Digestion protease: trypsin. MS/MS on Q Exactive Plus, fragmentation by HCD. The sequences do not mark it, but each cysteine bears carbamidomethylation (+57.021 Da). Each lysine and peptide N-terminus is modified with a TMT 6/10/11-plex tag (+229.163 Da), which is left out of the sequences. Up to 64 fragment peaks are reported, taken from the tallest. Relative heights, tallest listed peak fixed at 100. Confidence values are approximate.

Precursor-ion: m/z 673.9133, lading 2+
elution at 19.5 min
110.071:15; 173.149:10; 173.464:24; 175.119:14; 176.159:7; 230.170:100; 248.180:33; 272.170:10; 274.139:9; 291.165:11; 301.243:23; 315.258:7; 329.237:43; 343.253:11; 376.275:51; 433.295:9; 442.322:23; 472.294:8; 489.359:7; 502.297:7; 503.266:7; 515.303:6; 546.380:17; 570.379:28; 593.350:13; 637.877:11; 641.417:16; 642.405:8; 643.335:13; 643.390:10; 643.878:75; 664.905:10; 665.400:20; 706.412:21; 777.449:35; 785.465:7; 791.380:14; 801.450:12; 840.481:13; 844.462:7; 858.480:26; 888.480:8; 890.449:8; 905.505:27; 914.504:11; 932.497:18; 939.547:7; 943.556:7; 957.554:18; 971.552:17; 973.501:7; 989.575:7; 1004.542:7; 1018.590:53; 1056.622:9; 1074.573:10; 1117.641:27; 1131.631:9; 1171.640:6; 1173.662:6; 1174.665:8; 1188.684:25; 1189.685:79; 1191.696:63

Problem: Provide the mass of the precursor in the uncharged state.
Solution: Using (m/z − 1.00728) × 2, the mass is 1345.812 Da.

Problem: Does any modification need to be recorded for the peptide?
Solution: No reportable modification.

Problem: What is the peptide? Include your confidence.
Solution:
#1 VLQACGIK (confidence 0.99)

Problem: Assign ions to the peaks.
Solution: [(230.17, "tag ion"), (301.24, "a1"), (329.24, "b1"), (376.28, "y1"), (442.32, "b2"), (489.36, "y2"), (546.38, "y3"), (570.38, "b3"), (641.42, "b4"), (664.91, "precursor-H2O++"), (665.40, "precursor-NH3++"), (706.41, "y4"), (777.45, "y5"), (801.45, "b5"), (888.48, "y6-NH3"), (905.51, "y6"), (943.56, "a7"), (971.55, "b7"), (1018.59, "y7")]
Further peaks fit a co-eluting peptide: ALIDSDEVVR, 2+, precursor 673.38. Ions: y1 175.12, y4 502.30, b4 642.41, b6 844.46, b7 973.50, b9 1171.64